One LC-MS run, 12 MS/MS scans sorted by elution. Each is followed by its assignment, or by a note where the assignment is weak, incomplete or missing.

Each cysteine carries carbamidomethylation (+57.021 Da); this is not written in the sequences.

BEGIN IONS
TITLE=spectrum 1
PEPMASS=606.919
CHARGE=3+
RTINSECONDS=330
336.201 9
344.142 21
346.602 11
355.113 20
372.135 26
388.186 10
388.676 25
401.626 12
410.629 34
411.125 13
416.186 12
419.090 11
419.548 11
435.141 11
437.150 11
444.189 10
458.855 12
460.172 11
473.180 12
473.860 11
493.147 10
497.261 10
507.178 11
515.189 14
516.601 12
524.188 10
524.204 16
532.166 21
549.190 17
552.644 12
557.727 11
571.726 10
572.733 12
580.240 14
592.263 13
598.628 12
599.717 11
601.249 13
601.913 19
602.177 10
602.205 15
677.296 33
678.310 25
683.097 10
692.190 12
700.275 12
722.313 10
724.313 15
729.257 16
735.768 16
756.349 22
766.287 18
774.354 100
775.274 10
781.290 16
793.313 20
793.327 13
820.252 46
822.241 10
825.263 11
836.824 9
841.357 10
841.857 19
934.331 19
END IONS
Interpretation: HN(-nh3)HCCQPKPPCCIK (leaning, 70%)
Annotated peaks:
ion	m/z
y5	677.30
y6	774.35
y11++	724.31
y13++	841.36
b3	372.14
b4	532.17
b5	692.19
b5++	346.60
b6	820.25
b6++	410.63
b9++	571.73
b11++	700.28
b13++	836.82
b3-NH3	355.11
b6-H2O++	401.63
a3	344.14
parent-NH3+++	601.25
y13++ isotope	841.86

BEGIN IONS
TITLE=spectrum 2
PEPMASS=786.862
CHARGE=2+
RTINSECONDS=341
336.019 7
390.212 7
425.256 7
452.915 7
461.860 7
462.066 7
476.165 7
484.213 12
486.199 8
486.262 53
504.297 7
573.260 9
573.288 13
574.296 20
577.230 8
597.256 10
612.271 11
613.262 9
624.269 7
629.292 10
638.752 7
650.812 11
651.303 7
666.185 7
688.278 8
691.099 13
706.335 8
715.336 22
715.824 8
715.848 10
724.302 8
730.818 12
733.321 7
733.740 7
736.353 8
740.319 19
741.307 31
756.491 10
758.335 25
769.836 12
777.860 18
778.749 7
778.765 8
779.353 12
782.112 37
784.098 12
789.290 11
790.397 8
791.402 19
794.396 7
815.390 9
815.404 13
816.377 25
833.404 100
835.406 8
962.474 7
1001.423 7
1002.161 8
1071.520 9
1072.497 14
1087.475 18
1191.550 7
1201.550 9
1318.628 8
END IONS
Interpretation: GS(-h2o)QTQQQPYSPQNK (tentative, 55%); alternatively GSQT(-h2o)QQQPYSPQNK (doubtful, 30%)
The fragments leave the site open.
Annotated peaks for the leading candidate:
ion	m/z
y4	486.26
y5	573.29
y6	736.35
y7	833.40
y11	1318.63
b5	484.21
b6	612.27
b7	740.32
b10	1087.48
y7-H2O	815.40
y7-NH3	816.38
y9-H2O	1071.52
y9-NH3	1072.50
y11-H2O++	650.81
y11-NH3++	651.30
y12-NH3++	715.34
parent-H2O++	777.86
internal-PYSPQ	573.26

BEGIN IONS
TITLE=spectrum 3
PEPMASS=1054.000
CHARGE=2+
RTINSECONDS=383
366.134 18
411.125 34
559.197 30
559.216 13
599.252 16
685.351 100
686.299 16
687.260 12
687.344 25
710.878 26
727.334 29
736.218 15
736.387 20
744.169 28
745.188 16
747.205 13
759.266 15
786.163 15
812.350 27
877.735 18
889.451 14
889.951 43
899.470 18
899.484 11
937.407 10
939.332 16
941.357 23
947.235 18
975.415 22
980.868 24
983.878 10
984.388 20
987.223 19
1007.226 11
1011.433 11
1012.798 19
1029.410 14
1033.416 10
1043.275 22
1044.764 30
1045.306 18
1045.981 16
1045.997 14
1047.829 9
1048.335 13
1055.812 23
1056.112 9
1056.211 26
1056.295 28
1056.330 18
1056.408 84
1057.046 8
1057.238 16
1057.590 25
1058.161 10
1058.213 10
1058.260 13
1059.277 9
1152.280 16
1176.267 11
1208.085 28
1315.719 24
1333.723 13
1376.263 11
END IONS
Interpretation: NTNNN(deam)QSPSAPPAKPPSTQR (doubtful, 20%); alternatively N(deam)TNNNQSPSAPPAKPPSTQR (doubtful, 15%); alternatively NTNN(deam)NQSPSAPPAKPPSTQR (doubtful, 10%); alternatively NTNNNQ(deam)SPSAPPAKPPSTQR (doubtful, 5%)
The fragments leave the site open.
Annotated peaks for the leading candidate:
ion	m/z
y6	685.35
y13	1333.72
y14++	710.88
y17++	889.45
b5	559.22
b6	687.26
b10	1029.41
y13-H2O	1315.72
b9-NH3	941.36
b10-H2O	1011.43

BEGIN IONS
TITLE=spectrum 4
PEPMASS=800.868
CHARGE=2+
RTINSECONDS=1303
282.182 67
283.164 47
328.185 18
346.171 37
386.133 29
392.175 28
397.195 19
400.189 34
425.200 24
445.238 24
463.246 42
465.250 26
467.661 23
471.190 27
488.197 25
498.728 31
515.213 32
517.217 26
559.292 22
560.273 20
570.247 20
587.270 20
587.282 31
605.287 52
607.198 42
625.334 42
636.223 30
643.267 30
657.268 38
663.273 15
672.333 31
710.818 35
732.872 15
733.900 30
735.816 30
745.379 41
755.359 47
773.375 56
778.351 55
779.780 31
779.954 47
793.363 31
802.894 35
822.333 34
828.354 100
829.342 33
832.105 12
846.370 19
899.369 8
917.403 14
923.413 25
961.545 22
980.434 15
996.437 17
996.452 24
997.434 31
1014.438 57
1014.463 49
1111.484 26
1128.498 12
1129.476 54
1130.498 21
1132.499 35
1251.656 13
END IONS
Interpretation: no peptide assigned

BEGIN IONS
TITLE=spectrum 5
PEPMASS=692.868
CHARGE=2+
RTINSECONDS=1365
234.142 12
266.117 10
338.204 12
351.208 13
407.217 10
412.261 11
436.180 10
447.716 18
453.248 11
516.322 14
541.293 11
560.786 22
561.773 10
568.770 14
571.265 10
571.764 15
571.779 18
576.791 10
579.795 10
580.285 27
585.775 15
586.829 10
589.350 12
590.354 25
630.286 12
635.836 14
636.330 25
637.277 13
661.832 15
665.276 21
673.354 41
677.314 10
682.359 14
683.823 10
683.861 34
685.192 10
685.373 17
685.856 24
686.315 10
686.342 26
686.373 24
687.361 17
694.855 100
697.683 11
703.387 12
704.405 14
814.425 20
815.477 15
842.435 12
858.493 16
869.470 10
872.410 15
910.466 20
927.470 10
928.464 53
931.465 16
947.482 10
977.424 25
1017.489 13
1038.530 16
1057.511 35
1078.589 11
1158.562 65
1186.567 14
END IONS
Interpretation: LLTENQN(-nh3)LETVK (tentative, 40%); alternatively LLTENQ(-nh3)NLETVK (doubtful, 20%); alternatively LLTEN(-nh3)QNLETVK (doubtful, 15%)
The fragments leave the site open.
Annotated peaks for the leading candidate:
ion	m/z
y5	589.35
y6	686.37
y7	814.43
y8	928.46
y9	1057.51
y10	1158.56
y10++	579.80
y11++	636.33
b9	1038.53
y8-H2O	910.47
y10-NH3++	571.27
parent-H2O++	683.86

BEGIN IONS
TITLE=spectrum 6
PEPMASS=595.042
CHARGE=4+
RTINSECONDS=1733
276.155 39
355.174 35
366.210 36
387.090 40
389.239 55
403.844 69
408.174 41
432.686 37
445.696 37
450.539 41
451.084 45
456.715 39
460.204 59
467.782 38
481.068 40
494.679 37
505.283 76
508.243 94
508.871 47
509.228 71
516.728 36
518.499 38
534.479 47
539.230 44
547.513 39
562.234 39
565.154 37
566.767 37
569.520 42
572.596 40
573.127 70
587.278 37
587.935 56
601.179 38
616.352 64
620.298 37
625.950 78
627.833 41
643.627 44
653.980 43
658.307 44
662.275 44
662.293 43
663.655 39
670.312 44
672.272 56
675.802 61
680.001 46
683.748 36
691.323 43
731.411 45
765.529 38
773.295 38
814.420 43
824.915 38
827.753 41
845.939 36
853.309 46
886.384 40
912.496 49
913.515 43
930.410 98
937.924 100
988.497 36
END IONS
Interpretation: LCQHFEAVHSGTPVTNN(-nh3)LLEK (doubtful, 15%); alternatively LCQHFEAVHSGTPVTN(-nh3)NLLEK (doubtful, 15%)
The fragments leave the site open.
Annotated peaks for the leading candidate:
ion	m/z
y2	276.16
y3	389.24
y7	814.42
y8	913.52
y18++	988.50
b4	539.23
b6++	408.17
b7	886.38
b17+++	625.95
b18+++	663.66
b12-NH3++	675.80

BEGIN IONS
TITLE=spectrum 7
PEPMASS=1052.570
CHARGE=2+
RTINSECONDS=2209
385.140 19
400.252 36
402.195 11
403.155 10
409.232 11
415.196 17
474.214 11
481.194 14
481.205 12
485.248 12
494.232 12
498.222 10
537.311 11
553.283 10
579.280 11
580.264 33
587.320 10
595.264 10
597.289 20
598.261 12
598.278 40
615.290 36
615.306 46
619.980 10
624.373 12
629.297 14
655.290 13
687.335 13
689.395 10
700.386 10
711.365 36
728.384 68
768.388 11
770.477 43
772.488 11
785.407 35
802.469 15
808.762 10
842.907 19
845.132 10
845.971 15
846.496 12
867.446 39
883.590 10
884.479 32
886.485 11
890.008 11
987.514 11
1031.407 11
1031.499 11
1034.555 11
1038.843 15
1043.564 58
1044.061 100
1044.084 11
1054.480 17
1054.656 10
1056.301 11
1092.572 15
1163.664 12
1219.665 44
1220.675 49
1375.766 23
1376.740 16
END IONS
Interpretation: VNNSSLIGVGYTQTLRPGVK picked at isotope +1 (leaning, 75%)
Annotated peaks:
ion	m/z
y4	400.25
y7	770.48
y11	1219.67
y13	1375.77
b4	415.20
b6	615.31
b7	728.38
b8	785.41
b9	884.48
b6-H2O	597.29
b6-NH3	598.28
b7-NH3	711.37
b8-NH3	768.39
b9-NH3	867.45
parent-NH3++	1043.56
internal-NSSL	402.20
internal-NNSS	403.16
parent-NH3++ isotope	1044.06
y11 isotope	1220.68

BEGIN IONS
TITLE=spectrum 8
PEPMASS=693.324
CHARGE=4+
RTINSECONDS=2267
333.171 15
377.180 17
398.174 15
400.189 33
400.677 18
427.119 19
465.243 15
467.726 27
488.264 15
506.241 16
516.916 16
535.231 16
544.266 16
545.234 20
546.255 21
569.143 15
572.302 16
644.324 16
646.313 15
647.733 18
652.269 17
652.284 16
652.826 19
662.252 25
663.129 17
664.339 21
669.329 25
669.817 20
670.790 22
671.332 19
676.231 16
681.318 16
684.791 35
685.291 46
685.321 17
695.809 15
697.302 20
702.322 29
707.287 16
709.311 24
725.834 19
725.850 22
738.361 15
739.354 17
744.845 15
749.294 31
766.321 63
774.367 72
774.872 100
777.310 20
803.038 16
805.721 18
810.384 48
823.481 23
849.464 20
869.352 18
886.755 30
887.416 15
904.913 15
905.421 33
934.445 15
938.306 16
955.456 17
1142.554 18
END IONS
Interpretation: NGPVHGM(ox)GPVGGFPNAGGHYIYLEADK (fairly confident, 85%)
Calculated mass: 2769.2969 Da | Cleavages seen: 8 of 26
Annotated peaks:
ion	m/z
y3	333.17
y6	738.36
y13++	725.85
y14++	774.37
y17++	904.91
b7	709.31
b8	766.32
b18++	810.38
b6-H2O	544.27
b6-NH3	545.23
b8-CH4SO	702.32
b8-NH3	749.29
b14-NH3++	652.28
b16-NH3++	744.85
y14++ isotope	774.87
y17++ isotope	905.42

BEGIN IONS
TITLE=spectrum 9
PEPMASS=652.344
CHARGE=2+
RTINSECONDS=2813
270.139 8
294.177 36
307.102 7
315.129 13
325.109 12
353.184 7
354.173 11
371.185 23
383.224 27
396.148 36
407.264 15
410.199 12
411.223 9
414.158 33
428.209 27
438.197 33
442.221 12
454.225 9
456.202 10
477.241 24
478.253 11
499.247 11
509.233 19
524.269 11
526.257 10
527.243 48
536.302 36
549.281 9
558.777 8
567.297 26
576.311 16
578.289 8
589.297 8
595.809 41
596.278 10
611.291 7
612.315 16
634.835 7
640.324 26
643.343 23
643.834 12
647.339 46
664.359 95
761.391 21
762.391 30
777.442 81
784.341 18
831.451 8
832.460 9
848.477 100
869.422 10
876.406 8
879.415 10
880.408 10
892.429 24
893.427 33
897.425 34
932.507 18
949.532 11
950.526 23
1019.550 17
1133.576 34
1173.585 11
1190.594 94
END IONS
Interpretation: ISKQ(-nh3)EAQELFK (doubtful, 35%)
Annotated peaks:
ion	m/z
y2	294.18
y3	407.26
y4	536.30
y5	664.36
y10	1190.59
y10++	595.81
b6	640.32
b8	897.43
y5-NH3	647.34
y10-NH3	1173.59
b8-H2O	879.42
b8-NH3	880.41
a8	869.42
parent-H2O++	643.34
parent-NH3++	643.83
internal-SKQ(-nh3)E	456.20

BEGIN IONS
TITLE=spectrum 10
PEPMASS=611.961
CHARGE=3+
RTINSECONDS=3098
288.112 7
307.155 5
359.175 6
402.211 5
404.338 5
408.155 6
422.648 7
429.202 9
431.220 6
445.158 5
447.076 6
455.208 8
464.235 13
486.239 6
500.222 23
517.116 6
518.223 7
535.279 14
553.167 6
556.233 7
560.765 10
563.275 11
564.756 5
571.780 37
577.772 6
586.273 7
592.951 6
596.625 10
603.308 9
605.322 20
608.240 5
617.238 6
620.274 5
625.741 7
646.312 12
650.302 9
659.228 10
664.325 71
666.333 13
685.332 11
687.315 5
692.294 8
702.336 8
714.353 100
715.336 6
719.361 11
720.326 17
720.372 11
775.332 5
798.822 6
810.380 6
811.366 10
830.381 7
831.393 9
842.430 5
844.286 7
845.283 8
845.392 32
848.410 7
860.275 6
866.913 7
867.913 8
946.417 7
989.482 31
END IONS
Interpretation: TIRPMDMET(-h2o)IEASVMK (doubtful, 30%); alternatively TIRPMDME(-h2o)TIEASVMK (doubtful, 5%)
The fragments leave the site open.
Annotated peaks for the leading candidate:
ion	m/z
y5	535.28
y6	664.33
y9	989.48
y10++	560.77
y14++	810.38
y15++	866.91
b6	714.35
b7	845.39
b11++	650.30
y6-H2O	646.31
y8-H2O	842.43
y9-H2O++	486.24
b13-H2O++	720.33
internal-ET(-h2o)IE	455.21
internal-RPMD	500.22

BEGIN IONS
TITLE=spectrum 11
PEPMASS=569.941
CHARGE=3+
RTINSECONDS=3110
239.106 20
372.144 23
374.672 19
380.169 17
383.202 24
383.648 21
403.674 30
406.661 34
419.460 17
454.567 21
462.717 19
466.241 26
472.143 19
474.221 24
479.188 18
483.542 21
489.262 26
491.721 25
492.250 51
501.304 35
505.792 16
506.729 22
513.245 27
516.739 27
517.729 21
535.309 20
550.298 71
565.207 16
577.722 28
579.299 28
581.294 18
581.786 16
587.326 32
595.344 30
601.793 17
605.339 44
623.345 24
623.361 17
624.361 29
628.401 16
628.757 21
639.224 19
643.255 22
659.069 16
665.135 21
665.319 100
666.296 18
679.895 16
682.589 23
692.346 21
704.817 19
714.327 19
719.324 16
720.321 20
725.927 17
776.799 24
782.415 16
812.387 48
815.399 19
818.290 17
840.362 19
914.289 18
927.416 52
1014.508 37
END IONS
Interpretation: LHGTTLASDFN(deam)DFIR (fairly confident, 90%)
Calculated mass: 1706.8264 Da | Cleavages seen: 5 of 14
Annotated peaks:
ion	m/z
y4	550.30
y5	665.32
y6	812.39
y7	927.42
b6	623.35
b5-H2O	492.25
b6-H2O	605.34
b10-H2O++	513.25

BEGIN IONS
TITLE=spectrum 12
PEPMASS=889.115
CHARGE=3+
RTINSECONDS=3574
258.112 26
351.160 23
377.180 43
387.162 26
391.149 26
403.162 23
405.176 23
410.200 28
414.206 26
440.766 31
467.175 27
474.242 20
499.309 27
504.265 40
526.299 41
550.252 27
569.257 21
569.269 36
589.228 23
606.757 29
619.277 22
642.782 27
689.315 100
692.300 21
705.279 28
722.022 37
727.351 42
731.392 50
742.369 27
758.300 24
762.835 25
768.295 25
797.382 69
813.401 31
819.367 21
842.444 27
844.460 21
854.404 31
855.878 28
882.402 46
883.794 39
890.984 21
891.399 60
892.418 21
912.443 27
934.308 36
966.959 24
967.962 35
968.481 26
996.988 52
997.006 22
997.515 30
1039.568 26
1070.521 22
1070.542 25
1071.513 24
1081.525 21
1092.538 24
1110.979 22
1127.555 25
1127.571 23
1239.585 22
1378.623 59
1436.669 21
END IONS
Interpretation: VQGQLFGILTTAAQEGGHNDGVET(-h2o)IK (doubtful, 10%); alternatively VQGQLFGILTTAAQEGGHND(-h2o)GVETIK (doubtful, 5%); alternatively VQGQLFGILTTAAQE(-h2o)GGHNDGVETIK (doubtful, 5%); alternatively VQGQLFGILTTAAQEGGHNDGVE(-h2o)TIK (doubtful, 5%)
The fragments leave the site open.
Annotated peaks for the leading candidate:
ion	m/z
y14	1436.67
y19++	968.48
y20++	997.01
y21++	1070.54
b5	526.30
y20++ isotope	997.52

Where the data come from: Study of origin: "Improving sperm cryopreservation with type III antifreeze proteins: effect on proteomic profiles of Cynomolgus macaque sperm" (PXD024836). Recorded for this sample: organism: Macaca fascicularis; material: sperm. Cleaved with trypsin. The instrument in this experiment was timsTOF Pro.